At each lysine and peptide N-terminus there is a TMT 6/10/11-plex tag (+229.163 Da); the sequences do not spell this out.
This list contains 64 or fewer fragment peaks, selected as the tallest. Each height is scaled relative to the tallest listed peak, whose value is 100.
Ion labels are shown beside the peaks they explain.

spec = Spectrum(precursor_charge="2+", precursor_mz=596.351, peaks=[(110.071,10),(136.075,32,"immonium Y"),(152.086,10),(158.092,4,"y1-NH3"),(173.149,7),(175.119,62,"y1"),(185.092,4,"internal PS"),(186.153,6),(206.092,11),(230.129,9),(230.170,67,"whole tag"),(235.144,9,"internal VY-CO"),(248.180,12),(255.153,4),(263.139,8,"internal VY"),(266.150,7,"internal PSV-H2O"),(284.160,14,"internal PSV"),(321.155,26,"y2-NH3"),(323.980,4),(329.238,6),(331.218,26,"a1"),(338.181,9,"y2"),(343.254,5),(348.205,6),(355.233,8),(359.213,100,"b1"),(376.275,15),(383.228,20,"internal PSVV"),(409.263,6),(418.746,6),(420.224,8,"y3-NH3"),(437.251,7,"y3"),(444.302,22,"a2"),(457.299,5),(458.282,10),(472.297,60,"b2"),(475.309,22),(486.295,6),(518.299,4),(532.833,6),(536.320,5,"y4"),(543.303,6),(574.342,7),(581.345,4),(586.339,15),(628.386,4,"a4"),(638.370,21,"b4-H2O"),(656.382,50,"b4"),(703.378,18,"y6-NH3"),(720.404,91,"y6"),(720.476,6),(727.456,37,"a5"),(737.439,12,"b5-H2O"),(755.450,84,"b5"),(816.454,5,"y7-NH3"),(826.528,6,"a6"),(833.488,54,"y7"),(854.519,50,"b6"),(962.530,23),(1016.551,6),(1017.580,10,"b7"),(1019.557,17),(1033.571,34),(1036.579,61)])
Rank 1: EIPSVVYR (very strong)
Molecular formula: C52[13C]4H91N12[15N]O15
Calculated mass: 1190.6862 Da
Intensity explained: 72%
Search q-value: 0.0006
From protein: Leucine-rich repeat protein SHOC-2 (SHOC2, A0A8C0P3Q4)
Position in protein: 183-190
Observed mass: 1190.687 Da
Residues the ladder does not order: P3-S4

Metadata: Source organism: Canis lupus familiaris. Recorded for this sample: strain: MDCK-II. The proteins underwent trypsin digestion. The mass spectrometer used for acquisition was Orbitrap Fusion Lumos.